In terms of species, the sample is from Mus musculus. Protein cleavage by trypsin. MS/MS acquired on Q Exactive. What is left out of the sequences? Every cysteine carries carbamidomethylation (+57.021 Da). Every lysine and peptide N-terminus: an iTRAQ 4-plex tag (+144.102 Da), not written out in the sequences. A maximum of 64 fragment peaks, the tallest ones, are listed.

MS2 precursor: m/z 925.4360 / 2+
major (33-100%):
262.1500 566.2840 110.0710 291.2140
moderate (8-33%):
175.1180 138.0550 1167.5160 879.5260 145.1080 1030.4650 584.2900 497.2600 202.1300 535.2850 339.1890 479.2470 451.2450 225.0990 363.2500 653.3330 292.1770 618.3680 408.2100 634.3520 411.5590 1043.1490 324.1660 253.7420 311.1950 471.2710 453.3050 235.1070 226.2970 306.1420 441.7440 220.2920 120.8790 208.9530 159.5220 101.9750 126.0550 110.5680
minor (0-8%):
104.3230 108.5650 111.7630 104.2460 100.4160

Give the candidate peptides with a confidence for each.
{"GHSASVHSFAFSNDSR": "very strong"}

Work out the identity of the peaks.
110.07 [immonium H], 145.11 [cleaved tag], 175.12 [y1], 202.13 [b1], 225.10 [int HS], 235.11 [int SF], 262.15 [y2], 306.14 [int SFA], 311.20 [a2], 324.17 [int SVH], 339.19 [b2], 408.21 [b3-H2O], 479.25 [b4-H2O], 497.26 [b4], 566.28 [b5-H2O], 584.29 [b5], 1030.47 [y9], 1167.52 [y10]

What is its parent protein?
Transducin beta-like protein 2 (Tbl2, Q9R099), residues 273 to 288.

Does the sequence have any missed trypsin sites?
The peptide contains none.